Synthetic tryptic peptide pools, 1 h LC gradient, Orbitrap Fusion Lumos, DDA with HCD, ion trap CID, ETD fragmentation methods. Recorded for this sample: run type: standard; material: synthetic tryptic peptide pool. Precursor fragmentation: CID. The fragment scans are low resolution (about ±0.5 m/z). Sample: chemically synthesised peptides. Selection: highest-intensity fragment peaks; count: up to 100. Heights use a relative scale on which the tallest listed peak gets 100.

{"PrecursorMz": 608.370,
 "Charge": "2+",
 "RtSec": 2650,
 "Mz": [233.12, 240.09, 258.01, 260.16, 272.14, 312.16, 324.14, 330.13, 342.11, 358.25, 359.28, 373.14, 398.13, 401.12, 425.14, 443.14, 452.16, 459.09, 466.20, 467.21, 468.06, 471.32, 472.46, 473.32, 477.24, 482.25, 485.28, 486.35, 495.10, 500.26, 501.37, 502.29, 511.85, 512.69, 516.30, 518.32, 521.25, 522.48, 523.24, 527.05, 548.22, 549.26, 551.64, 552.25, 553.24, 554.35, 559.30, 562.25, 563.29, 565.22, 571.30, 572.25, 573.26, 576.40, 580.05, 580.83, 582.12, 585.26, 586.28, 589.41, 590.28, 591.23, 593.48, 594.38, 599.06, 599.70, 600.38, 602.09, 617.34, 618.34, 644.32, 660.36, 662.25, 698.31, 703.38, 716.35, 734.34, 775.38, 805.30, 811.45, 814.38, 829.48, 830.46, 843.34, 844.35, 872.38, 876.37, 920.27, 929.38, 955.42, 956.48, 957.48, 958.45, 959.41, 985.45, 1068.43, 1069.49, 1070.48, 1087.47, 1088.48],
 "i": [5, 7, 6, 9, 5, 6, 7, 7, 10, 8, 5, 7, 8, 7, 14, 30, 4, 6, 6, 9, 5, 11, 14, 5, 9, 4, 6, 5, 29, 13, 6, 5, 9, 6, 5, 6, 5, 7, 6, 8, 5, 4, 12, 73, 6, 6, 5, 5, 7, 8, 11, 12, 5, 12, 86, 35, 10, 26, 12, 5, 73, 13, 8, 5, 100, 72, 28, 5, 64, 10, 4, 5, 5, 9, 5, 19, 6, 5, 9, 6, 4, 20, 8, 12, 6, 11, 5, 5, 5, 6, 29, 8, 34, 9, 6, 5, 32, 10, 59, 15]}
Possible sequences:
#1 KEELVPFLLK (confident)
Modified residues: none; Molecular formula: C59H98N12O15; Cleavages seen: 8 of 9; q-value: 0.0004; Peptide ends: one end was not made by the enzyme; Order taken from the database: P6-F7
Ion assignments: 599.70: precursor-H2O 2+ | 617.34: y5 | 1087.47: y9 | 958.45: y8 | 1069.49: b9 | 956.48: b8 | 829.48: y7 | 716.35: y6 | 1088.48: y9 isotope | 500.26: b4 | 843.34: b7 | 571.30: a5 | 618.34: y5 isotope | 1070.48: b9 isotope | 582.12: b5-NH3 | 260.16: y2 | 959.41: y8 isotope | 830.46: y7 isotope | 957.48: b8 isotope | 240.09: b2-H2O | 373.14: y3 | 258.01: b2 | 844.35: b7 isotope | 501.37: b4 isotope | 482.25: b4-H2O